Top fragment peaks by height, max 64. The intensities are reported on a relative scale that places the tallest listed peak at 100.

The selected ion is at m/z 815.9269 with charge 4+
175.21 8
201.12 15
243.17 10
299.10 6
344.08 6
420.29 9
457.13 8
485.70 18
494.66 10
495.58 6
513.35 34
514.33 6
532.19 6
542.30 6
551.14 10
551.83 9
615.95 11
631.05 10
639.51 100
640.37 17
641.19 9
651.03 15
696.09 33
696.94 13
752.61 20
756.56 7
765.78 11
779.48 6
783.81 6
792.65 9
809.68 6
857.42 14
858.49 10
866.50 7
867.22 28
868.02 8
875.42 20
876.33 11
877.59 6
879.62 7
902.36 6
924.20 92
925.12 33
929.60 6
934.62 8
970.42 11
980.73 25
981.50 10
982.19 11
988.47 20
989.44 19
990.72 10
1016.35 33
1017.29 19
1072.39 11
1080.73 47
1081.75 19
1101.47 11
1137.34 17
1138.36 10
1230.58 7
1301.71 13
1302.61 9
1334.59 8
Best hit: [Carbamyl]-KDGNASGTTLLEALDC[Nethylmaleimide]ILPPTRPTDKPLR, probability 0.45
Ions assigned:
ion	m/z
y1	175.21
y4	513.35
y11++	639.51
y12++	696.09
y14++	866.50
y15++	924.20
y16++	980.73
y17++	1016.35
y18++	1080.73
y19++	1137.34
b3	344.08
b9	875.42
b10	988.47
b10++	494.66
b11	1101.47
b12	1230.58
b12++	615.95
b13	1301.71
b15++	765.78
b16++	879.62
b10-H2O	970.42
y13++ or y19-H2O+++	752.61
b9-H2O or y14-H2O++	857.42
y4 13C	514.33
b9 13C	876.33
b13 13C	1302.61

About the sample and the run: Species in the dataset: Homo sapiens and Mus musculus. In situ TCA precipitation, lysis with NEM thiol blocking, acetone re-precipitation, in-gel trypsin digestion; C18 nanoLC 130-min gradient, Orbitrap Fusion Lumos with FAIMS (-40/-55/-70 V), DDA with HCD and ion-trap MS2. The sample: extract: in-gel tryptic digest. Peptides were produced with trypsin as the protease. Instrument: Orbitrap Fusion Lumos (fragmentation by HCD). Expect fragment mass errors of up to 0.5 m/z.